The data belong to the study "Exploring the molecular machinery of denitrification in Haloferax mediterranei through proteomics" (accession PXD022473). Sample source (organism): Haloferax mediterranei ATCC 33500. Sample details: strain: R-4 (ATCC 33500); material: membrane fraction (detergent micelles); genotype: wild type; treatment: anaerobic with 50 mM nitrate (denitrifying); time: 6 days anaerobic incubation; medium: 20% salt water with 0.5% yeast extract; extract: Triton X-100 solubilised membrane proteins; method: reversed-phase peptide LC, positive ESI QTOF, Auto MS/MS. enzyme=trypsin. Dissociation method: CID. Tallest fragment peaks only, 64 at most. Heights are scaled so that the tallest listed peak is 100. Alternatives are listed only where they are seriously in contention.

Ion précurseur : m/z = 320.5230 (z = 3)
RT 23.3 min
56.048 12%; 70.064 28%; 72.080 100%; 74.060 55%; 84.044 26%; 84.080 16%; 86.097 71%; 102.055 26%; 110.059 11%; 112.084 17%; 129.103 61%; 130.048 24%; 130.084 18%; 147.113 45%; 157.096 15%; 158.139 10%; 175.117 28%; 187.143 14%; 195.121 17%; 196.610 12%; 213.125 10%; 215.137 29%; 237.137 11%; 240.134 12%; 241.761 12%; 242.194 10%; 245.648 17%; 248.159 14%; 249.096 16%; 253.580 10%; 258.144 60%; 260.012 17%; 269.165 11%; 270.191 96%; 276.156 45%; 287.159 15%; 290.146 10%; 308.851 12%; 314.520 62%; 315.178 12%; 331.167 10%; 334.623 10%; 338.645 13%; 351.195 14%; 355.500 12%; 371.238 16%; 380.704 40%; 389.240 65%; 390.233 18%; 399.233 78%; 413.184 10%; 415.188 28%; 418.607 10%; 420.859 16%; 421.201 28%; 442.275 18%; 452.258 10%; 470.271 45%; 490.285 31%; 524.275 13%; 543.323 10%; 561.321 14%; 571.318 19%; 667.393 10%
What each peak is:
270.191: b2
399.233: b3
86.097: L/I immonium
389.240: y3
314.520: p-H2O³⁺
129.103: y1-H2O
258.144: y2-H2O
74.060: y1²⁺
276.156: y2
147.113: y1
470.271: b4
490.285: y4
215.137: internal-TL
84.044: E-H2O immonium
102.055: E immonium
571.318: b5
130.084: y1-NH3
442.275: a4
195.121: y3²⁺
245.648: y4²⁺
84.080: K-NH3 immonium
371.238: a3
561.321: y5
187.143: internal-TL-CO
237.137: y4-NH3²⁺
242.194: a2
452.258: b4-H2O
543.323: a5
Potential peptides: {"RLEATLEK": "99%"}
Formula: C41H74N12O14
Explained intensity: 61%
Protein's organism: Haloferax mediterranei
Order not fixed by the main ion series: R1-L2